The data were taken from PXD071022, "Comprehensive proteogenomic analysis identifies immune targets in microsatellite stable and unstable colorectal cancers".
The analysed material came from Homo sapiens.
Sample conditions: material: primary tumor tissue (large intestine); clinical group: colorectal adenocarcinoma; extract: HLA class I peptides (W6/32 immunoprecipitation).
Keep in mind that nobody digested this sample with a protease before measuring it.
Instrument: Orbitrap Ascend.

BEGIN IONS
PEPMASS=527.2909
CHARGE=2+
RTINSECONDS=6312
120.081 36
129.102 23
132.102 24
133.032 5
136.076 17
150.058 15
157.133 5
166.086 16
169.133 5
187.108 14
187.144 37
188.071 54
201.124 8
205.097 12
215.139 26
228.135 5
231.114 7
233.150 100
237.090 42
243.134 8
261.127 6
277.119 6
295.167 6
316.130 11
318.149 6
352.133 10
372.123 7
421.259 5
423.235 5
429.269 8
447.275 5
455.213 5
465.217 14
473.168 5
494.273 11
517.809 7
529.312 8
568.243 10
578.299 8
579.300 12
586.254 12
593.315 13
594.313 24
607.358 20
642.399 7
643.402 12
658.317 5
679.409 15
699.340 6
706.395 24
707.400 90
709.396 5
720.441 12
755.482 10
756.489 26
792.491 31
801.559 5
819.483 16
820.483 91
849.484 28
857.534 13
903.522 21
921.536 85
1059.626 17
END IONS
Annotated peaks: {"b8": 849.484, "b6": 607.358, "b2": 187.108, "y1": 205.097, "b7": 720.441, "y2-H2O": 316.130, "b5": 494.273, "b4": 423.235}
Best match: SVVHALLEW
How sure: 90%
Modified residues: none; Monoisotopic mass: 1052.5655 Da; Precursor error: +1.7 ppm; Share of listed intensity explained: 9%; Bond coverage: 6 of 8; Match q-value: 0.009; Protein: Dystonin (DST, Q03001); Location: 6929-6937; Stretches of unproven order: S1-V2, V3-H4